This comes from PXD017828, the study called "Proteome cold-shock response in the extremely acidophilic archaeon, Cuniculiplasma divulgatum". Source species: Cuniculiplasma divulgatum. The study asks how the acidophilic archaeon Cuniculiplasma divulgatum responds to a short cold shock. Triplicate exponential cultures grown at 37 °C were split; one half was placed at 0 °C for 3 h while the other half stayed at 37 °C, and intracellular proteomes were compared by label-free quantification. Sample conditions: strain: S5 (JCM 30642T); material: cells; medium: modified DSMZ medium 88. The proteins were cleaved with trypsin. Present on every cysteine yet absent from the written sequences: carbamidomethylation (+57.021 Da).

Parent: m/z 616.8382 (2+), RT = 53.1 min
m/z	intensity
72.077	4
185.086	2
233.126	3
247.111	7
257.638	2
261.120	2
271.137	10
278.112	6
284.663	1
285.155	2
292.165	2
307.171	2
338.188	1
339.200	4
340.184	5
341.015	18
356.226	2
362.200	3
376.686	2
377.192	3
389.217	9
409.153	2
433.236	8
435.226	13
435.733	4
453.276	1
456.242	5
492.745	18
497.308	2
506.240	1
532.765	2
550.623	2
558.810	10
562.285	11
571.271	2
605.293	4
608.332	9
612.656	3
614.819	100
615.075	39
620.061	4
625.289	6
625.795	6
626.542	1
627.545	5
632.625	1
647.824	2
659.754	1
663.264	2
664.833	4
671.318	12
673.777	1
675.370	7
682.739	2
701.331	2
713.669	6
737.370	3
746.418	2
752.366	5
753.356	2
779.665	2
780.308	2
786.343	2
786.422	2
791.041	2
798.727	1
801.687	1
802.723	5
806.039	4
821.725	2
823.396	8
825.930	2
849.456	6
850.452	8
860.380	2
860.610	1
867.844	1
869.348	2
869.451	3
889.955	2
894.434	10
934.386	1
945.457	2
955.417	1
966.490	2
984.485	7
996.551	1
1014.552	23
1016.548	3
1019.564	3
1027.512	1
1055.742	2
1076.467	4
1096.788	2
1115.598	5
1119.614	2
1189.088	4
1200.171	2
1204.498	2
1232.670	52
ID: VNGIITPYKPM
Confidence in the match: less likely, 25%
Explained peaks: 1232.670 [p]; 271.137 [b(3)]; 608.332 [p-NH3++]; 247.111 [y(2)]; 849.456 [y(7)]; 1115.598 [y(10)-H2O]; 1019.564 [y(9)]; 497.308 [b(5)]